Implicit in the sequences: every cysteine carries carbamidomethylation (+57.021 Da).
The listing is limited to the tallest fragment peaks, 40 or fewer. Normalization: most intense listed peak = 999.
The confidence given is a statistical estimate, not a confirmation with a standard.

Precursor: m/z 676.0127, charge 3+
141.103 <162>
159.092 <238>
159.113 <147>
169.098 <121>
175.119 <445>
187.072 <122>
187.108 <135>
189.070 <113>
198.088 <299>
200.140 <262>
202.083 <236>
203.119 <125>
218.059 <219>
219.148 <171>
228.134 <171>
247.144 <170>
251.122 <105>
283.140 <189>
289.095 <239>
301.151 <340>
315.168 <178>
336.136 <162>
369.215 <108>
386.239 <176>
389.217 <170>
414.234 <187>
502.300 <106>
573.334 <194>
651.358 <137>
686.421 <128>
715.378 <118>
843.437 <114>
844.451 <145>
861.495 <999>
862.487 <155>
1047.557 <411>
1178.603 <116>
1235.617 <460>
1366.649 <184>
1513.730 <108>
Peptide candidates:
1) VSNIVFMGMGEPLANYKR (0.99)
Modifications: none
Elemental formula: C90H144N24O25S2
Theoretical neutral mass: 2025.0176 Da
Mass error: -0.6 ppm
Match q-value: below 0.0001
From protein: Probable dual-specificity RNA methyltransferase RlmN (rlmN, A0A4Y4BAH4)
Residues: 228-245
Neutral mass: 2025.016 Da
Order not shown by the fragments: V1-S2, G10-E11, P12-L13, A14-K17
What each peak is: {"a2": 159.11, "b2-H2O": 169.10, "y1": 175.12, "int(GE)": 187.07, "b2": 187.11, "int(MG)": 189.07, "int(NI-CO)": 200.14, "int(SN)": 202.08, "int(VF-CO)": 219.15, "int(NI)": 228.13, "int(VF)": 247.14, "b3-H2O": 283.14, "b3": 301.15, "int(SNI)": 315.17, "int(FMG)": 336.14, "a4": 386.24, "b4": 414.23, "y5": 651.36, "y7": 861.50, "y9": 1047.56, "y10": 1178.60, "y11": 1235.62, "y12": 1366.65, "y13": 1513.73}
Likely also present: GCAVSMPYKEDVIALVDR (3+), giving b2 218.06, b3 289.10, y3 389.22, y4 502.30, y5 573.33, y6 686.42

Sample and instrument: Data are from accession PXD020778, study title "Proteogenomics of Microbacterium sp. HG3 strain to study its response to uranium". Sample source (organism): Microbacterium sp. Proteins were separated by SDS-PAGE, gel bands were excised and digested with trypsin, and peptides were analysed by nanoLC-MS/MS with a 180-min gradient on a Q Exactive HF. Sample details: strain: HG3. Proteins were digested with trypsin. Spectrometer: Q Exactive HF.